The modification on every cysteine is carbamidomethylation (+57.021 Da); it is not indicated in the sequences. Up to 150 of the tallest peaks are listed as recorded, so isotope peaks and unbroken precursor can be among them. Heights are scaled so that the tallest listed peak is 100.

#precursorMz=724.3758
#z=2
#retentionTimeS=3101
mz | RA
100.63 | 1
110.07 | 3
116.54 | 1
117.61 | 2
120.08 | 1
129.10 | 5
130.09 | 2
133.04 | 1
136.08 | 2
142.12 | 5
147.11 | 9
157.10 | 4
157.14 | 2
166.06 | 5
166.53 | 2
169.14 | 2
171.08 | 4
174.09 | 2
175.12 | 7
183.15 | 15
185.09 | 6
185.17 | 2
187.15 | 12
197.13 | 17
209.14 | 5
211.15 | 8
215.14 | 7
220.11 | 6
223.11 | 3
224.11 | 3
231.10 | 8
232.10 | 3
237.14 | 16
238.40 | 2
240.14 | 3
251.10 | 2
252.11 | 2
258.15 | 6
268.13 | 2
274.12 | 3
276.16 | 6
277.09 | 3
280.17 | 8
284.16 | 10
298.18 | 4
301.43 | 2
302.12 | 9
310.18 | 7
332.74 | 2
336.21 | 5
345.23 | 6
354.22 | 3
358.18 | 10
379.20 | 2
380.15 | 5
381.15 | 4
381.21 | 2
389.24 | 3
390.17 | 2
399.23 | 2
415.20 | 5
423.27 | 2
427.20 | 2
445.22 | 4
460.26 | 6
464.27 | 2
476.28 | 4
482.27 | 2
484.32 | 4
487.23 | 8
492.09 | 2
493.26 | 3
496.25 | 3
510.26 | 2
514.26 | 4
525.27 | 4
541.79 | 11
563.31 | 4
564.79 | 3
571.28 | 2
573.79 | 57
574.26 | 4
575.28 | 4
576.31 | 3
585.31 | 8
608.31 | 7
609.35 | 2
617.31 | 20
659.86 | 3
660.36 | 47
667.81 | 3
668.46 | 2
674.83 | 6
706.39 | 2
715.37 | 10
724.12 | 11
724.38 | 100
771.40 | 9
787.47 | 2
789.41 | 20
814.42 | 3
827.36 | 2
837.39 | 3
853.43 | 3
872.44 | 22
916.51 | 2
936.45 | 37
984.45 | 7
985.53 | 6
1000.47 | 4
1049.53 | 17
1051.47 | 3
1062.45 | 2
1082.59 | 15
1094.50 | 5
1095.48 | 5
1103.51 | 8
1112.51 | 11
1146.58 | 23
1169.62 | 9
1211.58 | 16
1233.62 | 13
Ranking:
1) ITSPLM(ox)EPSSIEK (prob. 99%)
Molecular formula: C62H106N14O23S
Calculated monoisotopic mass: 1446.7276 Da
Mass error: +6.5 ppm
Matched intensity: 67%
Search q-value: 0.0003
Peak identities: 724.38 [precursor++], 573.79 [y10++], 660.36 [y6], 936.45 [y8], 1146.58 [y10], 872.44 [y8-CH4SO], 617.31 [y11++], 789.41 [y7], 1049.53 [y9], 197.13 [b2-H2O], 1082.59 [y10-CH4SO], 183.15 [int. PL-CO], 1233.62 [y11], 187.15 [a2], 541.79 [y10-CH4SO++], 284.16 [b3-H2O], 358.18 [int. PLM(ox)], 715.37 [precursor-H2O++], 771.40 [y7-H2O], 1169.62 [y11-CH4SO], 147.11 [y1], 280.17 [int. SPL-H2O], 211.15 [int. PL], 487.23 [int. PLM(ox)E], 585.31 [y11-CH4SO++], 608.31 [y11-H2O++], 215.14 [b2], 185.09 [int. SP], 258.15 [y2-H2O], 985.53 [y9-CH4SO], 276.16 [y2], 129.10 [y1-H2O], 157.10 [int. SP-CO], 525.27 [y9++], 514.26 [int. PSSIE], 445.22 [int. SPLM(ox)], 476.28 [y4], 563.31 [y5], 298.18 [int. SPL], 564.79 [y10-H2O++], 389.24 [y3], 277.09 [int. M(ox)E], 130.09 [y1-NH3], 390.17 [int. LM(ox)E], 399.23 [b4]

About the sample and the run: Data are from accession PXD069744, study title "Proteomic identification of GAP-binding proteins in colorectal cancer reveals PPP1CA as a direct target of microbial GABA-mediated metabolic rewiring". The sample analysed here came from Homo sapiens. The peptides result from digestion with trypsin. Instrument used: Orbitrap Fusion Lumos. Fragmentation used: HCD.